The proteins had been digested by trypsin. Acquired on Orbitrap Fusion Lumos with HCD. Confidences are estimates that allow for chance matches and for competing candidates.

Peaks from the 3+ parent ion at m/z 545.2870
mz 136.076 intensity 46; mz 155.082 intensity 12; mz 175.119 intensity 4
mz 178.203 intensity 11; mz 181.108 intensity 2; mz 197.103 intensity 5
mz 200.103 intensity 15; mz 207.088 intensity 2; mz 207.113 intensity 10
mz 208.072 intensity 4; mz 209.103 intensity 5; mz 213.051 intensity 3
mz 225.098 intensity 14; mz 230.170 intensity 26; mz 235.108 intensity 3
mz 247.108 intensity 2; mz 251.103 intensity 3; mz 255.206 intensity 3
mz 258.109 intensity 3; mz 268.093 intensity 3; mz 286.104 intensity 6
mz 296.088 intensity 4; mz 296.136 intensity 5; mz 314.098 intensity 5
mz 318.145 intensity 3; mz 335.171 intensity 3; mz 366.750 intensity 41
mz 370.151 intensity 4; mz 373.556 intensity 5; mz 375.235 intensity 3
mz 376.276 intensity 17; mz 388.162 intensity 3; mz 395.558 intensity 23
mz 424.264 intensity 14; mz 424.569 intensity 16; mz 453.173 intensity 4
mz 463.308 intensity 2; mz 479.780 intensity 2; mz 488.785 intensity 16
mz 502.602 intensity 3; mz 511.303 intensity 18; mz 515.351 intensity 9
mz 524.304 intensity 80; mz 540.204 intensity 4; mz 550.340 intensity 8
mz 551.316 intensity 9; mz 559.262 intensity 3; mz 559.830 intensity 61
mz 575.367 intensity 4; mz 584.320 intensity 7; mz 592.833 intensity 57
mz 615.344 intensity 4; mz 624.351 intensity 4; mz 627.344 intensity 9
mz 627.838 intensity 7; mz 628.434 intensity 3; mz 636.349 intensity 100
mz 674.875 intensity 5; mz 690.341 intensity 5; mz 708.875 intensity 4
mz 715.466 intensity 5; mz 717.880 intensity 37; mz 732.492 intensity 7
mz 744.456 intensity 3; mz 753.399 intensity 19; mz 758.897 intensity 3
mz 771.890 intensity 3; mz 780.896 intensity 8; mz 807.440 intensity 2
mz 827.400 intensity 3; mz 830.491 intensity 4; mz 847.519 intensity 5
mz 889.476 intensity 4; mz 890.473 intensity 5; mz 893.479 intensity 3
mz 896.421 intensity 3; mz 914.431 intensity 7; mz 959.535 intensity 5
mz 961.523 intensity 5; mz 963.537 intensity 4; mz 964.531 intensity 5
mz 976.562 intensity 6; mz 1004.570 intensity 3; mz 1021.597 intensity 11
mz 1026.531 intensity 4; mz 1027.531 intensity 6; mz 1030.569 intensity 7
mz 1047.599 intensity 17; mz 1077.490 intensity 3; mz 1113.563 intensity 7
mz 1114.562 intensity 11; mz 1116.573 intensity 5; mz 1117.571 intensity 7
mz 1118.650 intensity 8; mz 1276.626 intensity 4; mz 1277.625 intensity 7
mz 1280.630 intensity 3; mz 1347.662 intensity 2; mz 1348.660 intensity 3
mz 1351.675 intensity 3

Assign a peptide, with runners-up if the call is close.
GAAYSHAEDSIRK(+229.16) (99%)

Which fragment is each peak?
{"Imm-Y": 136.076, "internal HA-CO": 181.108, "internal SH-CO": 197.103, "b3": 200.103, "internal SH-H2O": 207.088, "internal AY-CO": 207.113, "internal HA": 209.103, "internal SH": 225.098, "tag ion": 230.170, "internal AY": 235.108, "internal YS": 251.103, "internal SHA": 296.136, "y4(2+)": 366.750, "internal YSH-H2O": 370.151, "y1": 376.276, "internal YSH": 388.162, "y5(2+)": 424.264, "internal HAED": 453.173, "y6-H2O(2+)": 479.780, "y6(2+)": 488.785, "y11(3+)": 502.602, "y2-NH3": 515.351, "y7(2+)": 524.304, "y8-NH3(2+)": 584.320, "y8(2+)": 592.833, "y9-H2O(2+)": 627.344, "y9-NH3(2+)": 627.838, "y3-NH3": 628.434, "y9(2+)": 636.349, "y10-H2O(2+)": 708.875, "y4-NH3": 715.466, "y10(2+)": 717.880, "y4": 732.492, "y11(2+)": 753.399, "y5-NH3": 830.491, "y5": 847.519, "y6-NH3": 959.535, "y6": 976.562, "y7-NH3": 1030.569, "y7": 1047.599}